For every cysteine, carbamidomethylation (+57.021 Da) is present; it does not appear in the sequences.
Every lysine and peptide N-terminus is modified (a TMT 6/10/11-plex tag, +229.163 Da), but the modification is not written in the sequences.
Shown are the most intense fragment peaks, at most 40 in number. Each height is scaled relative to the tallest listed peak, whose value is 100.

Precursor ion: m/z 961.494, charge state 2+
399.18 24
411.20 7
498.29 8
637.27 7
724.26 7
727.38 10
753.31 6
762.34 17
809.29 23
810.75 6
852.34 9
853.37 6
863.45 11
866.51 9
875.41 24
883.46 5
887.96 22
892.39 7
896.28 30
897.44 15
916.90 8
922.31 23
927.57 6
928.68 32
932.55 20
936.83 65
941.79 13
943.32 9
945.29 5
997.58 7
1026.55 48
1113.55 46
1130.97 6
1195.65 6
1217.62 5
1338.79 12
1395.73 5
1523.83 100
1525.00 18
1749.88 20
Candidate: LQQGAGLESPQGQPEPG
How sure: firm
Molecular formula: C79[13C]4H133N22[15N]O29; Calculated mass: 1920.9744 Da; Backbone bonds with an ion: 7 of 16; Taxon: Homo sapiens; Precursor neutral mass: 1920.973 Da; Order not fixed by the main ion series: L1-A5, G6-E8, P10-Q11, P14-E15, P16-G17
Fragment ions:
y4 399.18
b5 727.38
y8 809.29
y9 896.28
b8 1026.55
b9 1113.55
y12 1195.65
b11 1338.79
b12 1395.73
b13 1523.83
b13 M+1 1525.00
b15 1749.88

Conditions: The origin of the sample is Homo sapiens. The study examines how short (3 h) amino acid withdrawal remodels the phosphoproteome of cytosolic and nuclear fractions of HEK293T cells. Fractionated samples from fed and starved cells were combined by TMT labelling, enriched for phosphopeptides and split into high-pH fractions. Recorded for this sample: strain: HEK293T; material: cells; extract: phosphopeptide enrichment (Fe-NTA); fraction: 5. Enzyme: trypsin. MS instrument: Orbitrap Fusion Lumos | fragmentation: CID. The fragment scans are low resolution (about ±0.5 m/z).